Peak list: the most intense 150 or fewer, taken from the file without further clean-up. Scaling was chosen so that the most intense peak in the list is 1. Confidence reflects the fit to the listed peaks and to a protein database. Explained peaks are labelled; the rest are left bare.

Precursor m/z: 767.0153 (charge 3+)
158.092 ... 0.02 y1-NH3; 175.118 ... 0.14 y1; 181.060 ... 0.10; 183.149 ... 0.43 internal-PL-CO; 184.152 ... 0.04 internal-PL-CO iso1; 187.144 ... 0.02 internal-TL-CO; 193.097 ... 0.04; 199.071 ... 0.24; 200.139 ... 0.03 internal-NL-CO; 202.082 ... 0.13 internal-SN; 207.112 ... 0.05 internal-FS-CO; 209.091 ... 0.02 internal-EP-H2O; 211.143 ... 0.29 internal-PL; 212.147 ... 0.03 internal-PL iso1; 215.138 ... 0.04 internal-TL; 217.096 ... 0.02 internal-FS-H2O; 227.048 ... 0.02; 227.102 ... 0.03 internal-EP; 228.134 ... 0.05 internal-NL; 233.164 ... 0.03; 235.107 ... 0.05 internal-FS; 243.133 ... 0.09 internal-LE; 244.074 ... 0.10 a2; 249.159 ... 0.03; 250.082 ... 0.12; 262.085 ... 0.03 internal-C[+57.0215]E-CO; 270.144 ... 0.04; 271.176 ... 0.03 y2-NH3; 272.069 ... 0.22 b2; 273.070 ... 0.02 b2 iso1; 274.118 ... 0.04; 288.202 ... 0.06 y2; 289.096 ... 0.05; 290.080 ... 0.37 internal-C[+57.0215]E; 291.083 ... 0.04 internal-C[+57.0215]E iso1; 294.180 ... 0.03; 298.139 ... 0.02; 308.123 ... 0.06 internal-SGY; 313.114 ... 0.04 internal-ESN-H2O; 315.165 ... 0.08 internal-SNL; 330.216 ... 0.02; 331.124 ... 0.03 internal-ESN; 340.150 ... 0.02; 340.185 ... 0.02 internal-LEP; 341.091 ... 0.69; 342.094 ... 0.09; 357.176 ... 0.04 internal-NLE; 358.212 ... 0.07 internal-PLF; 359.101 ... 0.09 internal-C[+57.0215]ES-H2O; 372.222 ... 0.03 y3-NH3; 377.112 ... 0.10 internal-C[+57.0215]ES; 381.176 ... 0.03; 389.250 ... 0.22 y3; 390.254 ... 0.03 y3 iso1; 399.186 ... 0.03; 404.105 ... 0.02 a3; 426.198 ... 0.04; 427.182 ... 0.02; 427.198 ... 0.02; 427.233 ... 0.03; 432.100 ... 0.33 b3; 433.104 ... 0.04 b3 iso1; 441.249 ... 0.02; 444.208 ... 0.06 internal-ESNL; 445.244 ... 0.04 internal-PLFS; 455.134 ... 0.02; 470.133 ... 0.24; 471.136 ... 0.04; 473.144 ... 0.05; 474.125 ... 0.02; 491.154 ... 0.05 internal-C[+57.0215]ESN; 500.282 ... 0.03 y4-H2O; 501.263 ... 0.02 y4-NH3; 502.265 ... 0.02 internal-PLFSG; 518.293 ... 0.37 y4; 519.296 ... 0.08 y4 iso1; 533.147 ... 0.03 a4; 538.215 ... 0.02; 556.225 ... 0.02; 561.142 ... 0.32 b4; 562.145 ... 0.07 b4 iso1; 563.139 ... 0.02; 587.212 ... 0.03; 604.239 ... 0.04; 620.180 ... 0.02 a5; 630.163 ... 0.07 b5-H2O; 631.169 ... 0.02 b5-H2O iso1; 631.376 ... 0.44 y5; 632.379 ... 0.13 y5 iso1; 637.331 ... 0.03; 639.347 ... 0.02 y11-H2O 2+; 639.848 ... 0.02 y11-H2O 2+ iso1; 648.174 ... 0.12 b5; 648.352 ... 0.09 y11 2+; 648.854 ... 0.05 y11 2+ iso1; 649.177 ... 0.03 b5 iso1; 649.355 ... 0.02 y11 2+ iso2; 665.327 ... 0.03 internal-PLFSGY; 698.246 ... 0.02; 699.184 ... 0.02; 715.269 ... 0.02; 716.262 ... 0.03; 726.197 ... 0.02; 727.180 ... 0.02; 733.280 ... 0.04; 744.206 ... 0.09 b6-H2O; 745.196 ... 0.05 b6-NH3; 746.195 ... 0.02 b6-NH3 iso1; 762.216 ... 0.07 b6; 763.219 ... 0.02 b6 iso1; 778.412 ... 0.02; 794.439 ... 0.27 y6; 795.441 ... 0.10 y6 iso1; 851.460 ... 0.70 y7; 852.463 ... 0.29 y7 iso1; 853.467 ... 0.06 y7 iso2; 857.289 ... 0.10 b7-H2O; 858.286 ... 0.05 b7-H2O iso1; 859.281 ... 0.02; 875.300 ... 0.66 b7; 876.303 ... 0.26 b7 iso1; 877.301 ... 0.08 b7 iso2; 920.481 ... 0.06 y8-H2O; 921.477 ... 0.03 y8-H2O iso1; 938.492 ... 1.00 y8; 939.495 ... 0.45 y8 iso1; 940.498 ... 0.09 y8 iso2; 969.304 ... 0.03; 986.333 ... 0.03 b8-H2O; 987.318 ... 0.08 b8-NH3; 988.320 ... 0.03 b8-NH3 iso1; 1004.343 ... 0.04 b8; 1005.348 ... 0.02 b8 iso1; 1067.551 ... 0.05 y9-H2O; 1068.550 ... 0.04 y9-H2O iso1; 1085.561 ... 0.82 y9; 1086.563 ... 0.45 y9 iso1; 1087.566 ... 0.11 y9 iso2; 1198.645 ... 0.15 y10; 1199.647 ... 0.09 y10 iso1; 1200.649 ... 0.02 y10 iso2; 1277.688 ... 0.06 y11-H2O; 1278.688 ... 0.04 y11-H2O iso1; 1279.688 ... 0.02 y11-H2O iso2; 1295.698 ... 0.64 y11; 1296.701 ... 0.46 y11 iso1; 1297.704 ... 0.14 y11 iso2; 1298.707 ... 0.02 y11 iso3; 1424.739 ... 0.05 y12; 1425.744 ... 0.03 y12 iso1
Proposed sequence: [-17.0265]-QC[+57.0215]C[+57.0215]ESNLEPLFSGYIETLR
Estimated confidence: 0.99
Formula: C99H151N25O34S2
Theoretical neutral mass: 2298.0297 Da
Bonds covered: 17 of 18
Residues whose order the peaks leave open: Q1-C2

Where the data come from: Derived from Mus musculus. Digestion: trypsin. Tandem mass spectra were obtained on Q Exactive by means of HCD fragmentation.